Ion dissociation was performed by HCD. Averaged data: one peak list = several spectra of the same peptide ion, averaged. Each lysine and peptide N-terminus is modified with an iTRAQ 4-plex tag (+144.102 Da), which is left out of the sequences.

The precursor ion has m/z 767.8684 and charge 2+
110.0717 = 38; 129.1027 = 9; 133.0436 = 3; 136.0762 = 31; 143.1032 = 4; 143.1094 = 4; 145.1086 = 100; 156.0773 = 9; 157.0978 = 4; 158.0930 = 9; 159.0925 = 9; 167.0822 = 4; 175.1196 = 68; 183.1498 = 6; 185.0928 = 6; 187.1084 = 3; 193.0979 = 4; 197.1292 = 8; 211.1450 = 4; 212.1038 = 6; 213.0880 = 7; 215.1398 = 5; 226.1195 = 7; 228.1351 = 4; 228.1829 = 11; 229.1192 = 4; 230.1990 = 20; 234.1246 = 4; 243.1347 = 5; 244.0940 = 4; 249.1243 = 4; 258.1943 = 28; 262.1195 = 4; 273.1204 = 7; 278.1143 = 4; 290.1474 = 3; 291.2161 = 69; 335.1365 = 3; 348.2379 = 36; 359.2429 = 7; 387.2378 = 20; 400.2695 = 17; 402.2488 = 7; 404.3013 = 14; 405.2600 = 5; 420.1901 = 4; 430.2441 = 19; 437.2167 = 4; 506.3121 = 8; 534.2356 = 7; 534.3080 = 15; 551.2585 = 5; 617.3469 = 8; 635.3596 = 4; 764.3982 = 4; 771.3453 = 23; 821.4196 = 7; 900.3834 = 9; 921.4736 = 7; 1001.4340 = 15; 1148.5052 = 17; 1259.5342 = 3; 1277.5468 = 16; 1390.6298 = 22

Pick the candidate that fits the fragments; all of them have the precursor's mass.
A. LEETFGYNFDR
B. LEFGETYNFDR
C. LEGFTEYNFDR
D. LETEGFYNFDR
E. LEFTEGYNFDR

Candidate E. The number of matched b and y ions is 12 for A, 11 for B, 9 for C, 10 for D and 15 for E.

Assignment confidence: 0.99
Fragment assignments: {"Imm-Y": 136.0762, "tag ion": 145.1086, "y1-NH3": 158.0930, "y1": 175.1196, "a1": 230.1990, "int(NF-CO)": 234.1246, "int(FT)": 249.1243, "b1": 258.1943, "int(NF)": 262.1195, "y2-NH3": 273.1204, "int(YN)": 278.1143, "y2": 290.1474, "int(GYN)": 335.1365, "a2": 359.2429, "b2": 387.2378, "y3-NH3": 420.1901, "y3": 437.2167, "a3": 506.3121, "y4-NH3": 534.2356, "b3": 534.3080, "y4": 551.2585, "b4-H2O": 617.3469, "b4": 635.3596, "b5": 764.3982, "y6": 771.3453, "b6": 821.4196, "y7": 900.3834, "y8": 1001.4340, "y9": 1148.5052, "y10-H2O": 1259.5342, "y10": 1277.5468}